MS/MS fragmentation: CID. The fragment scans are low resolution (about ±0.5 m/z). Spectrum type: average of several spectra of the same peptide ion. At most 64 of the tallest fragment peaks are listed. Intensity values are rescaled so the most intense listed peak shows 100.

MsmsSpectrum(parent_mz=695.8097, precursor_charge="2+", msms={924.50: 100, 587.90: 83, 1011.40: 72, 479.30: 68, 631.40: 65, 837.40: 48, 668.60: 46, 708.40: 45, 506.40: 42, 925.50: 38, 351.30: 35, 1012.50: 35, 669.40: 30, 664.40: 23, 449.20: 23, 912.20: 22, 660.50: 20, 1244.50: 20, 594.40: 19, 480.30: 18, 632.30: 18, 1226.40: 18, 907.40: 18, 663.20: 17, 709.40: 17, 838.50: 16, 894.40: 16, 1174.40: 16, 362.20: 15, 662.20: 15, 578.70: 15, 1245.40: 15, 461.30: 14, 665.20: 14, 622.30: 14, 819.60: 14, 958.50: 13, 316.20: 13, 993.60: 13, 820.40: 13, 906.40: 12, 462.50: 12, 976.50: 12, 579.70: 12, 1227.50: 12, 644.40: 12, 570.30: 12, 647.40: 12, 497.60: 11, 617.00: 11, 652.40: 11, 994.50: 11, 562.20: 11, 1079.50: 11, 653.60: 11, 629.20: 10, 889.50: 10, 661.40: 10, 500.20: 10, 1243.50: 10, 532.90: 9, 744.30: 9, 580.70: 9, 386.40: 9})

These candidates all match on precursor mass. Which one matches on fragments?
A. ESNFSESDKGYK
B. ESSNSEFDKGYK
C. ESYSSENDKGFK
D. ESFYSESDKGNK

Option C. Tally of matched b and y ions: 5 for A, 5 for B, 15 for C and 5 for D.

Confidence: confident
Fragment matches: 351.30 is y3; 479.30 is y4; 594.40 is y5; 708.40 is y6; 837.40 is y7; 924.50 is y8; 1011.40 is y9; 506.40 is y9++; 1174.40 is y10; 587.90 is y10++; 631.40 is y11++; 912.20 is b8; 1244.50 is b11; 461.30 is y4-H2O; 906.40 is y8-H2O; 907.40 is y8-NH3; 362.20 is b3-H2O; 449.20 is b4-H2O; 894.40 is b8-H2O; 1079.50 is b10-H2O; 1226.40 is b11-H2O; 480.30 is y4 isotope; 709.40 is y6 isotope; 838.50 is y7 isotope; 925.50 is y8 isotope; 1012.50 is y9 isotope; 1245.40 is b11 isotope